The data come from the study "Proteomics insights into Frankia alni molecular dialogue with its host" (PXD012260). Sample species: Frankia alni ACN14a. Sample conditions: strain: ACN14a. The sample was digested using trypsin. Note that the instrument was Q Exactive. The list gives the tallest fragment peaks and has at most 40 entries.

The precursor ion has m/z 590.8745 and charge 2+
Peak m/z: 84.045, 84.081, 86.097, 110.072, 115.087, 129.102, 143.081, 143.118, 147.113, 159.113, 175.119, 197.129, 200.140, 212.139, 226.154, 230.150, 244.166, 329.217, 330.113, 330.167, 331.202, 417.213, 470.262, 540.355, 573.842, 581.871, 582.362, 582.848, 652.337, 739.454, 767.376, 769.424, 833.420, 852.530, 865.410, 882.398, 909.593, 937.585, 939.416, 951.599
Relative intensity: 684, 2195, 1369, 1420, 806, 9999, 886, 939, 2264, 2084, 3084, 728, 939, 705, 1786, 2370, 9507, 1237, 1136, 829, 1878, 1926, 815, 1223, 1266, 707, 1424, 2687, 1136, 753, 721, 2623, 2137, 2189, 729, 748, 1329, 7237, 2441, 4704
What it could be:
  TKVIRLPEPK (very strong)
Formula: C54H97N15O14
Bond coverage: 7 of 9
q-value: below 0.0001
Precursor neutral mass: 1179.734 Da
Identified fragments:
84.045  immonium E-H2O
84.081  immonium K-NH3
86.097  immonium L/I
129.102  y1-H2O
147.113  y1
212.139  b2-H2O
226.154  y2-H2O
230.150  b2
244.166  y2
329.217  b3
470.262  y4
540.355  y9++
581.871  p-H2O++
582.362  p-NH3++
739.454  y6
852.530  y7
909.593  a8
937.585  b8
951.599  y8